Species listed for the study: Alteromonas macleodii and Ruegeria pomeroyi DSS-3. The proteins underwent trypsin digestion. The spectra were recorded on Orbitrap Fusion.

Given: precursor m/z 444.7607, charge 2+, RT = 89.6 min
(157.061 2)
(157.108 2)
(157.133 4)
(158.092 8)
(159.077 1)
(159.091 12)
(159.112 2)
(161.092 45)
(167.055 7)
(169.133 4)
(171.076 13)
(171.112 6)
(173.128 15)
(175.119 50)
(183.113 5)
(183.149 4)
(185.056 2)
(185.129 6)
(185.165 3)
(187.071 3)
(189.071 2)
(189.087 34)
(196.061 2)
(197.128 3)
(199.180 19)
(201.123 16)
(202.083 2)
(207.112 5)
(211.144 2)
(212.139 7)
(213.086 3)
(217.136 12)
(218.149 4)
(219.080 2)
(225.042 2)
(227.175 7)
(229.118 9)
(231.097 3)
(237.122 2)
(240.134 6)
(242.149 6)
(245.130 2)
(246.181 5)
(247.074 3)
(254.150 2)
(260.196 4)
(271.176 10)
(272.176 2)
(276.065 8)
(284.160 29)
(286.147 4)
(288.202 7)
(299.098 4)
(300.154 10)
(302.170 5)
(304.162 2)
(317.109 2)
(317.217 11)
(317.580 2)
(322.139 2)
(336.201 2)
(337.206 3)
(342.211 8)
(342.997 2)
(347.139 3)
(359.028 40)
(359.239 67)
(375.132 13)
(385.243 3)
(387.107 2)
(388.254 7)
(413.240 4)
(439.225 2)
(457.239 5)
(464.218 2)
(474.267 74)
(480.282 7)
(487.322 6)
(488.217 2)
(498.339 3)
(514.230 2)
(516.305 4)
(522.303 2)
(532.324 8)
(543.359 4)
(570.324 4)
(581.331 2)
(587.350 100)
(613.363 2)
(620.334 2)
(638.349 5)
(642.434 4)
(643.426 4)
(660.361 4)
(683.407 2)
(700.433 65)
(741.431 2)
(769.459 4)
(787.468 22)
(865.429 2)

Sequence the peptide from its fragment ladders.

A precursor at m/z 444.7607 with charge 2+ means a neutral mass of 887.507 Da.

y ladder as read from the C-terminus, with water plus a proton (19.018) as the base:
y1 175.119: +156.101 = R
y2 288.202: +113.083 = L/I
y3 359.239: +71.037 = A
y4 474.267: +115.028 = D
y5 587.350: +113.083 = L/I
y6 700.433: +113.083 = L/I
y7 787.468: +87.035 = S
From the end of the y ladder to the whole peptide (MH+): 101.05 = T

b ions: N-terminus first, starting mass one proton (1.007):
b2 189.087: +188.080 = possibly G + M, or S + T (order not shown)
b3 302.170: +113.083 = L/I

The match is the peptide TSLLDAIR. Its calculated mass is 887.508 Da. The steps do not tell L from I, so the letters chosen there are not shown by the ladders.

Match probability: 99%
What each peak is:
175.12  y1
288.20  y2
359.24  y3
474.27  y4
587.35  y5
700.43  y6
787.47  y7
189.09  b2
302.17  b3
157.11  y1-H2O
158.09  y1-NH3
271.18  y2-NH3
342.21  y3-NH3
457.24  y4-NH3
570.32  y5-NH3
683.41  y6-NH3
769.46  y7-H2O
171.08  b2-H2O
284.16  b3-H2O
161.09  a2
157.13  int AI-CO
159.08  int DA-CO
173.13  int SL-CO
183.11  int SL-H2O
185.13  int AI
187.07  int DA
199.18  int LL-CO
201.12  int SL
227.18  int LL
229.12  int LD
300.15  int LDA
413.24  int LLDA
Likely interfering peptide: GGSDLNFGTYGLK (3+, m/z 443.55): b3 202.08, y2 260.20, b4 317.11, y3 317.22, y4 480.28, y5 581.33, y6 638.35